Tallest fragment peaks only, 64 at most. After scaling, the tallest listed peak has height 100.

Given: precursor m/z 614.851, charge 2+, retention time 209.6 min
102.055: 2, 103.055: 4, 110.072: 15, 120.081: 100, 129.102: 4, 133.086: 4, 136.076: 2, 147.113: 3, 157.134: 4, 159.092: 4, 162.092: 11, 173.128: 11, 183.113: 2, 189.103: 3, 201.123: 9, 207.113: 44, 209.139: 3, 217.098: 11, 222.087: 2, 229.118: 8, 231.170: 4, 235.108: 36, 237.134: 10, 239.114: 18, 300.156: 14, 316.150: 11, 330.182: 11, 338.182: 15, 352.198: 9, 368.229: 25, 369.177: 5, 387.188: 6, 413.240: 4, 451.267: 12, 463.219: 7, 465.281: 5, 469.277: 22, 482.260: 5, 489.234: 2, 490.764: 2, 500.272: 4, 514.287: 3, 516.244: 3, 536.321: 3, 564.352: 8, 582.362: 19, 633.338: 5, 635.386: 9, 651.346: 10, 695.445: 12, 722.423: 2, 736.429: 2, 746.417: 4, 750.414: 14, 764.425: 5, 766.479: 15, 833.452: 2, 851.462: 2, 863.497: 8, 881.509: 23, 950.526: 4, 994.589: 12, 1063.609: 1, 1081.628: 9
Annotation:
- Imm-F, 120.081
- a2+, 207.113
- b2+, 235.108
- y3+, 368.229
- y8+, 881.509
- y4+, 469.277
- y5+, 582.362
- TH internal, 239.114
- Imm-H, 110.072
- THV internal, 338.182
- y7+, 766.479
- LDA internal, 300.156
- y4-H2O+, 451.267
- y6+, 695.445
- y9+, 994.589
- b2-H2O+, 217.098
- b3-H2O+, 330.182
- SLD internal, 316.150
- SL-CO internal, 173.128
- HV internal, 237.134
- SL internal, 201.123
- y10+, 1081.628
- ITH internal, 352.198
- y8-H2O+, 863.497
- LD internal, 229.118
- y5-H2O+, 564.352
- b4+, 463.219
- SLDA internal, 387.188
- LITH internal, 465.281
- y2+, 231.170
- LDAL internal, 413.240
- HV-CO internal, 209.139
- b5-H2O+, 516.244
- SL-H2O internal, 183.113
- b9-H2O++, 490.764
- y10-H2O+, 1063.609
Best candidate: FSLDALITHVL
Probability correct: 99%
Lower-ranked matches: nothing close
Modified residues: none
Elemental formula: C58H93N13O16
Intensity explained: 81%
Neutral mass: 1227.687 Da
Residues whose order the peaks leave open: V10-L11

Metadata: Sample origin: Homo sapiens. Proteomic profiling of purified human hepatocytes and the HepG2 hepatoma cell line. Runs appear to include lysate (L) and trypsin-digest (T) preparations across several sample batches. Recorded for this sample: method: Q Exactive, LC-MS/MS. The data were collected using HCD fragmentation.